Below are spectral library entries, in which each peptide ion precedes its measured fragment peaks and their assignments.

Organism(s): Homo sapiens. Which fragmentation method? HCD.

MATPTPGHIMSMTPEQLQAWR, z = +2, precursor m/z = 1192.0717
mz:170.825, int:0.032
mz:171.113, int:0.035, label:internal TP-CO
mz:175.119, int:0.247, label:y1
mz:181.097, int:0.066, label:internal TP-H2O
mz:199.107, int:0.040, label:internal TP
mz:203.084, int:0.056, label:b2
mz:212.665, int:0.038
mz:240.054, int:0.050
mz:249.041, int:0.044
mz:282.144, int:0.050
mz:292.140, int:0.098, label:internal PGH
mz:304.131, int:0.079, label:b3
mz:356.383, int:0.054
mz:361.198, int:0.064, label:y2
mz:363.208, int:0.054
mz:377.230, int:0.083
mz:384.916, int:0.051
mz:405.222, int:0.226, label:internal PGHI
mz:432.233, int:0.086, label:y3
mz:484.221, int:0.058, label:b5-H2O
mz:490.233, int:0.094
mz:536.266, int:0.066, label:internal PGHIM
mz:775.359, int:0.094, label:b8-H2O
mz:793.368, int:0.272, label:b8
mz:801.440, int:0.107, label:y6
mz:837.944, int:0.059
mz:855.385, int:0.066
mz:864.915, int:0.072
mz:906.448, int:0.245, label:b9
mz:932.952, int:0.077, label:y16-NH3^2
mz:941.458, int:0.858, label:y16^2
mz:992.974, int:0.066
mz:997.469, int:0.070
mz:1027.526, int:1.000, label:y8
mz:1032.501, int:0.104
mz:1037.483, int:0.088, label:b10
mz:1040.505, int:0.756, label:y18^2
mz:1082.017, int:0.072, label:y19-H2O^2
mz:1091.031, int:0.101, label:y19^2
mz:1091.528, int:0.230, label:y19^2 isotope
mz:1128.569, int:0.374, label:y9
mz:1170.552, int:0.200
mz:1171.589, int:0.084
mz:1183.060, int:0.585, label:p-H2O^2
mz:1255.564, int:0.074, label:b12
mz:1259.615, int:0.329, label:y10
mz:1346.653, int:0.470, label:y11
mz:1356.612, int:0.108, label:b13
mz:1477.694, int:0.854, label:y12
mz:1590.768, int:0.455, label:y13
mz:1727.835, int:0.117, label:y14
mz:1881.906, int:0.405, label:y16
mz:1882.930, int:0.511
Confidence: 0.99